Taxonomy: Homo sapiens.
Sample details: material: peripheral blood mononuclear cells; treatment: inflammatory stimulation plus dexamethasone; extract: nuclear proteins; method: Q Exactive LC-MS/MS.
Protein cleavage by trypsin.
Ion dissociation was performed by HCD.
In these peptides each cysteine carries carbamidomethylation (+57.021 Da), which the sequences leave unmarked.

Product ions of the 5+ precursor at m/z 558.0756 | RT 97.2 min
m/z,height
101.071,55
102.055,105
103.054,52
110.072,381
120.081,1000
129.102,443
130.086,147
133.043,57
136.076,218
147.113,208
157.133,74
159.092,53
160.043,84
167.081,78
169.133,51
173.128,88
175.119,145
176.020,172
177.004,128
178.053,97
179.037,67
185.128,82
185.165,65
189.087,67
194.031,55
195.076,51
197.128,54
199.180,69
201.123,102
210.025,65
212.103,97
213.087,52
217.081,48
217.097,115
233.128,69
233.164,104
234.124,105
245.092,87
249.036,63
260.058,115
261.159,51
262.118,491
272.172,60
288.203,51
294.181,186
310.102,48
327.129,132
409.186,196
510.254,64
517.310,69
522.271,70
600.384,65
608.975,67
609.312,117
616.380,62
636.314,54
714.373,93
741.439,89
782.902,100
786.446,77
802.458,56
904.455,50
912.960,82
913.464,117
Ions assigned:
  102.06 immonium E
  110.07 immonium H
  120.08 immonium F
  129.10 y1-18
  130.09 y1-17
  136.08 immonium Y
  147.11 y1
  189.09 SE-28 internal
  212.10 NP internal
  213.09 DP internal
  217.08 SE internal
  233.16 FL-28 internal
  234.12 a2
  245.09 b2-17
  261.16 FL internal
  262.12 b2
  294.18 y2
  327.13 PND internal
  409.19 b3
  510.25 y4
  522.27 b4
  608.98 y14^3
  609.31 y14^3+i
  636.31 b5
  714.37 y11^2
  782.90 y12^2
  904.46 y14-17^2
  912.96 y14^2
  913.46 y14^2+i
Rank 1: FNFLNPNDPYHAYYRHKVSEFK
How sure: 90%
Monoisotopic mass: 2785.3401 Da | Mass error: +0.5 ppm | Explained intensity: 65% | Cleavages seen: 10 of 21 | Neutral mass: 2785.342 Da | Stretches of unproven order: F1-N2, P6-D8, P9-Y10, A12-V18, S19-E20